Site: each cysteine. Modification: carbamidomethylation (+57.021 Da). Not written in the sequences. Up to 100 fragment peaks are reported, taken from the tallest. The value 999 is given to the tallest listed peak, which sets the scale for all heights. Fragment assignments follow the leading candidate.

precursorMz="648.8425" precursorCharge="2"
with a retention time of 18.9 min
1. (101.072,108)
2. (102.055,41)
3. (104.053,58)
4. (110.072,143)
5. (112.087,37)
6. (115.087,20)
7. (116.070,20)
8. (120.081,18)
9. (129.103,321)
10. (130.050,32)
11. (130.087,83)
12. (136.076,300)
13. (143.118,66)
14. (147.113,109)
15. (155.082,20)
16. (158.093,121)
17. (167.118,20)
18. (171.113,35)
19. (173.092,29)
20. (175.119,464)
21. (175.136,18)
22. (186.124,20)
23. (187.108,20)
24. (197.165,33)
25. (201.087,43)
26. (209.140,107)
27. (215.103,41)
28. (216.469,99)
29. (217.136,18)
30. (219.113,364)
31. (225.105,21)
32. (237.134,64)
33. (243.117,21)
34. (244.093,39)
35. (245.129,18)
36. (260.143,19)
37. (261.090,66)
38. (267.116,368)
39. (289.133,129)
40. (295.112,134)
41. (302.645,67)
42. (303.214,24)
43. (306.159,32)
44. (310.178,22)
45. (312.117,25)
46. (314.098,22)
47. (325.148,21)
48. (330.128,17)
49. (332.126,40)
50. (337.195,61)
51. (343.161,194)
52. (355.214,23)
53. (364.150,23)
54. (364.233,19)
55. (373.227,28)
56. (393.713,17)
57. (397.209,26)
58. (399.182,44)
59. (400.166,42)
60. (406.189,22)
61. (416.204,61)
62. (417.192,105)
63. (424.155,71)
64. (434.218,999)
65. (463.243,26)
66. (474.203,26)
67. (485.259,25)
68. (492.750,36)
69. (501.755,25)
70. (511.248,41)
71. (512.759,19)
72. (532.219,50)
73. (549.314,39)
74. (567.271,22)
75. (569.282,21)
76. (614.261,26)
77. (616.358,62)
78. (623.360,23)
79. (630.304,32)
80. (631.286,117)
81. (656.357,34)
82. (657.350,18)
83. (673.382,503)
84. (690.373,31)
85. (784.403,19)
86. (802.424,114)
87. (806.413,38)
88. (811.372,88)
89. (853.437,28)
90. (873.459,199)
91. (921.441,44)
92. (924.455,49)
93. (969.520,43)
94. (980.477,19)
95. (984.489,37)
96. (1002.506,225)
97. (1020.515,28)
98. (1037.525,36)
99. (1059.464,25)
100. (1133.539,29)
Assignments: 147.113 = y1 +K; 310.178 = y2 +Y; 397.209 = y3 +S; 511.248 = y4 +N; 811.372 = y6 +HY; 406.189 = y6++; 924.455 = y7 +I; 1037.525 = y8 +L; 260.143 = b2 +KM; 373.227 = b3 +L; 623.360 = b5 +IH; 393.713 = b6++ +Y; 129.103 = y1-H2O; 130.087 = y1-NH3; 1020.515 = y8-NH3; 243.117 = b2-NH3; 355.214 = b3-H2O; 485.259 = b8-H2O++; 1133.539 = b9-NH3; 567.271 = b9-NH3++; 104.053 = immonium M; 110.072 = immonium H; 136.076 = immonium Y
Best match: KMLIHYNSYK
Confidence: 0.99
Next best: none
Modified residues: none
Elemental formula: C60H93N15O15S
Precursor mass error: +0.6 ppm
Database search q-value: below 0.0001
Neutral mass: 1295.670 Da
Further peaks fit a co-eluting peptide: YMEAEPLCKR [z=2] - 175.119 = y1; 295.112 = b2; 303.214 = y2; 424.155 = b3; 463.243 = y3; 673.382 = y5; 802.424 = y6; 873.459 = y7; 1002.506 = y8

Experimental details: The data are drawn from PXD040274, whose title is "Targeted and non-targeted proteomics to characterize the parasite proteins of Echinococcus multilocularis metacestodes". The biological source of the sample is Echinococcus multilocularis. Sample details: material: metacestode vesicle tissue; method: nanoLC C18, Q Exactive, data-dependent label-free. The digesting enzyme was trypsin. Fragmented using HCD.